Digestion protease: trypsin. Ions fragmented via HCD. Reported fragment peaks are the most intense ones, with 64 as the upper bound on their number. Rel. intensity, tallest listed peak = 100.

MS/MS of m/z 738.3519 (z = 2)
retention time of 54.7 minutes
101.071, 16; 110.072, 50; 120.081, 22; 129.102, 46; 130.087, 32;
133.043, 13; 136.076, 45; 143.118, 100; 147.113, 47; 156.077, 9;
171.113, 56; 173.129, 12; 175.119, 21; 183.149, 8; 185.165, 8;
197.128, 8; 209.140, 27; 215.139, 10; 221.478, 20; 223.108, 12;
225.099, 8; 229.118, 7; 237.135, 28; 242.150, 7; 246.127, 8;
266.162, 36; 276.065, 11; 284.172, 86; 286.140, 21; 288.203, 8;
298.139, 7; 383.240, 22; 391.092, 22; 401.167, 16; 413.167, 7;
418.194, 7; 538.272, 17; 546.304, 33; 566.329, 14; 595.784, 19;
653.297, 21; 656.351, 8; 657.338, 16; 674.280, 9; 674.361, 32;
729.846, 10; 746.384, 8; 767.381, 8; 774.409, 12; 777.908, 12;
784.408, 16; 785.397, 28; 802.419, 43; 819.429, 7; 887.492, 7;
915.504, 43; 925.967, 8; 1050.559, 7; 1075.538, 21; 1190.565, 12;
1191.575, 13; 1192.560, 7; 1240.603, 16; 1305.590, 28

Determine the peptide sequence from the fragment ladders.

The uncharged mass of the precursor at m/z 738.3519 (2+) is 1474.689 Da.

For the y series, read from the C-terminus and start from water plus a proton (19.018):
y1 147.113: +128.095 = K
y2 284.172: +137.059 = H
y3 383.240: +99.068 = V
y4 546.304: +163.064 = Y
y5 674.361: +128.057 = Q
y6 802.419: +128.058 = Q
y7 915.504: +113.085 = L/I
y8 1075.538: +160.034 = C(+57.02)
y9 1190.565: +115.027 = D
y10 1305.590: +115.025 = D
Interval from the last y ion to the full peptide (MH+): 170.11 = tentatively A + V, or G + L/I, order unknown

b series read N-terminus first; origin at a proton (1.007):
b2 171.113: +170.106 = tentatively A + V, or G + L/I, order unknown
b3 286.140: +115.027 = D
b4 401.167: +115.027 = D
b6 674.280: +273.113 = tentatively C(+57.02) + L/I, or S + W, order unknown

So far the sequence reads <gap 170.106>DDC(cam)LQQYVHK, with masses in place of the unread parts. Read L as L or I.

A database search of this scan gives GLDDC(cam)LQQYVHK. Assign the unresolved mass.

170.106 = GL (calculated 170.106)
Total: 1474.687 Da calculated, 1474.689 Da from the precursor.

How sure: very strong, 99%
Assignments: y1 at 147.113 | y2 at 284.172 | y3 at 383.240 | y4 at 546.304 | y5 at 674.361 | y6 at 802.419 | y7 at 915.504 | y8 at 1075.538 | y8^2 at 538.272 | y9 at 1190.565 | y9^2 at 595.784 | y10 at 1305.590 | y10^2 at 653.297 | b2 at 171.113 | b3 at 286.140 | b4 at 401.167 | b6 at 674.280 | y1-H2O at 129.102 | y1-NH3 at 130.087 | y2-H2O at 266.162 | y5-NH3 at 657.338 | y6-NH3 at 785.397 | a2 at 143.118 | int. VH-CO at 209.140 | int. LD at 229.118 | int. VH at 237.135 | int. LQ at 242.150 | int. DC(cam) at 276.065 | int. DDC(cam) at 391.092 | imm Q at 101.071 | imm H at 110.072 | imm C(cam) at 133.043 | imm Y at 136.076 | y9 iso1 at 1191.575